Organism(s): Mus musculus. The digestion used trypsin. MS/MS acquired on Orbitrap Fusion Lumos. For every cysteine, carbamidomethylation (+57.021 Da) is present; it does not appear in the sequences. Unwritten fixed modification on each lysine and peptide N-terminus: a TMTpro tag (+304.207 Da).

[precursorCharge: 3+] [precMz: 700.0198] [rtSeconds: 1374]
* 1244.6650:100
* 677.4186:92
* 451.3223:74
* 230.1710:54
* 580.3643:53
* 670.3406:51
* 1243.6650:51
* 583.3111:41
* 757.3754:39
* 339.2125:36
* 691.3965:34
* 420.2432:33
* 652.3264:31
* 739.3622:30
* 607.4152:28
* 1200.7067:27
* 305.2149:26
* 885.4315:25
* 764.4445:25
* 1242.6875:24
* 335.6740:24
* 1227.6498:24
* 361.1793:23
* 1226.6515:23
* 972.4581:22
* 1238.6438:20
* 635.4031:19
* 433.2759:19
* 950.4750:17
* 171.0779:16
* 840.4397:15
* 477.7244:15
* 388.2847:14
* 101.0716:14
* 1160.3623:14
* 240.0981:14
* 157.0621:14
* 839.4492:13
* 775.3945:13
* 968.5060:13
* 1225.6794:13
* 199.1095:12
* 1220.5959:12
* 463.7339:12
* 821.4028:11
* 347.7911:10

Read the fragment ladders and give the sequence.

A neutral mass of 2097.038 Da follows from the precursor at m/z 700.0198 with charge 3+.

y fragments, read from the C-terminus, starting with one water and one proton (19.018):
y1 451.3223: +432.3045 = K(+304.21)
y2 580.3643: +129.0420 = E
y3 677.4186: +97.0543 = P
y4 764.4445: +87.0259 = S
Intact peptide (MH+) less the final y ion: 1333.60 = a stretch of undetermined residues

We read the b series from the N-terminus, starting from a proton (1.007):
b1 420.2432: +419.2359 = D with the terminal +304.21
b2 583.3111: +163.0679 = Y
b3 670.3406: +87.0295 = S
b4 757.3754: +87.0348 = S
b5 885.4315: +128.0561 = Q
b6 972.4581: +87.0266 = S

b 972.4581 plus y 764.4445 differs from the neutral mass plus two protons by 362.15 = a stretch of undetermined residues

Result: DYSSQS{362.15}SPEK, incomplete where a mass is shown.

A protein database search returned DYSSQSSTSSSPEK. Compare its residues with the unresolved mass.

362.15: STSS, 362.144 by calculation
Whole peptide: calculated 2097.036 Da, measured 2097.038.

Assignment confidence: 0.99
Peak identities: immonium Q 101.0716 | intact tag 305.2149 | y3^2 339.2125 | b1 420.2432 | y1 451.3223 | y2 580.3643 | b2 583.3111 | b3-H2O 652.3264 | b3 670.3406 | y3 677.4186 | b4-H2O 739.3622 | b4 757.3754 | y4 764.4445 | b5 885.4315 | b6 972.4581